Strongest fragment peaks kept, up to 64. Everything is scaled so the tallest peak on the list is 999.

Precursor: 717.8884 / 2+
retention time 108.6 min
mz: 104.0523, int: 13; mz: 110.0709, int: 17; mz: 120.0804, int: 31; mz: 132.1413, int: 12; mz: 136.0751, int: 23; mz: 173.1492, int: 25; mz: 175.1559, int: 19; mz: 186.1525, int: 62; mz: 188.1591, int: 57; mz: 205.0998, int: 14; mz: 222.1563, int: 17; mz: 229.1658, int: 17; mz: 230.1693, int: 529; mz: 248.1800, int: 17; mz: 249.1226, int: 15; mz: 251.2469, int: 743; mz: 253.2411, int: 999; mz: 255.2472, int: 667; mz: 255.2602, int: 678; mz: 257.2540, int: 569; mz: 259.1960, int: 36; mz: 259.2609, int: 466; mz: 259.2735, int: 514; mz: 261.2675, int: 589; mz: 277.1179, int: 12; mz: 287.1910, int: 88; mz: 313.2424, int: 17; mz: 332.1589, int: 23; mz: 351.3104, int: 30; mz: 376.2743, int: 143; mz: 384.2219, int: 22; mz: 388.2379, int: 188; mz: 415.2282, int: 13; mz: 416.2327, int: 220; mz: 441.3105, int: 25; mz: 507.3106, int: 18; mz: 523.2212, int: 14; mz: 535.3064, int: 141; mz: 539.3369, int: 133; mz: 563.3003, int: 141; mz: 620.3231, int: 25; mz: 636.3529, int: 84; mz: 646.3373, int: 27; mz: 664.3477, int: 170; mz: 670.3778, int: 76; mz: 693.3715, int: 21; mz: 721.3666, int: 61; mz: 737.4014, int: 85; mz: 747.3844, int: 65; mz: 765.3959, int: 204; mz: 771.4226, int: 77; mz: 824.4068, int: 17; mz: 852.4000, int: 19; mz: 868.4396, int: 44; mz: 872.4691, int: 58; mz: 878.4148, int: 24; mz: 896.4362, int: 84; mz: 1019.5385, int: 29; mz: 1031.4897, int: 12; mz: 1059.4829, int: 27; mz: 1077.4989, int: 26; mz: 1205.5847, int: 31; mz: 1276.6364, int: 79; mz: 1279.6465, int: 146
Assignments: y1 +K[TMT6plex] at 376.2743, y2 +Y at 539.3369, y3 +M at 670.3778, y4 +T at 771.4226, y5 +T at 872.4691, y6 +F at 1019.5385, b1 +[TMT6plex]-G at 287.1910, b2 +E at 416.2327, b3 +F at 563.3003, b4 +T at 664.3477, b5 +T at 765.3959, b6 +M at 896.4362, b4-18 at 646.3373, b5-18 at 747.3844, a1 at 259.1960, a2 at 388.2379, a3 at 535.3064, a4 at 636.3529, a5 at 737.4014, a6 at 868.4396, immonium M at 104.0523, immonium F at 120.0804, immonium Y at 136.0751, cleaved tag at 230.1693
Best candidate: [TMT6plex]-GEFTTMYK[TMT6plex] - very strong, 99%
Mods: a TMT 6/10/11-plex tag on the N-terminus and a TMT 6/10/11-plex tag on K8 | Matched intensity: 30% | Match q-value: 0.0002 | Source protein: NADH dehydrogenase [ubiquinone] 1 alpha subcomplex subunit 11 (MGAL_10B031310, A0A8B6EXL9) | Position in protein: 166-173 | Taxon: Mytilus galloprovincialis | Neutral mass: 1433.762 Da | Residues the ladder does not order: none

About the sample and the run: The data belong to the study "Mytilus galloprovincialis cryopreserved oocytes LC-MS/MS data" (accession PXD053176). The analysed material came from Mytilus galloprovincialis. Experimental condition: material: oocytes; multiplexed conditions: seawater control, DMSO 1.5 M, ethylene glycol 1.5 M, each cryoprotectant with flash freezing or monitored slow freezing; fraction: 5. The protein sample was treated with trypsin for digestion. The mass spectrometer used for acquisition was LTQ Orbitrap Elite.